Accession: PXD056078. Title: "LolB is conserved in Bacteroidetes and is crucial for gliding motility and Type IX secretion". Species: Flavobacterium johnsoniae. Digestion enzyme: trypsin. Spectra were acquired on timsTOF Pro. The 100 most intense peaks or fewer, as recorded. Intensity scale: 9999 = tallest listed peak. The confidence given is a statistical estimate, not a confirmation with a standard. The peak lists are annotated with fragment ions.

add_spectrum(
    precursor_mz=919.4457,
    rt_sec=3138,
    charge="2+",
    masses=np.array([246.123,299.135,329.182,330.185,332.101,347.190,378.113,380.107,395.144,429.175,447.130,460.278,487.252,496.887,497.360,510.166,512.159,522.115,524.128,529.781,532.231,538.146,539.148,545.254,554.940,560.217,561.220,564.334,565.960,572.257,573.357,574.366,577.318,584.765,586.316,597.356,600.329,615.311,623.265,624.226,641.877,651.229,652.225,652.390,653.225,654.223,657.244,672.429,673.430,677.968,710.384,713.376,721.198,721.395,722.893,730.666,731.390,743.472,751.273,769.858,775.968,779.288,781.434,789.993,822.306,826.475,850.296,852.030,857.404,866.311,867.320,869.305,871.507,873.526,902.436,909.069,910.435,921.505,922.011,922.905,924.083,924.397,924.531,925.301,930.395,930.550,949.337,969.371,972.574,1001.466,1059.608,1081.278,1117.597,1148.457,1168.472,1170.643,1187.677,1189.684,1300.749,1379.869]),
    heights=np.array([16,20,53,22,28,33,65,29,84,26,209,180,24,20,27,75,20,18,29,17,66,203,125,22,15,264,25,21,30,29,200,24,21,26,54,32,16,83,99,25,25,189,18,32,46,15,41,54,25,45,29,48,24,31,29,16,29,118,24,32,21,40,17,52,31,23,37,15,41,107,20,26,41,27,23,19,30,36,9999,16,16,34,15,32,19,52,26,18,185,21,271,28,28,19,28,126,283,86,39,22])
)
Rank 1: none found
Measured neutral mass: 1836.877 Da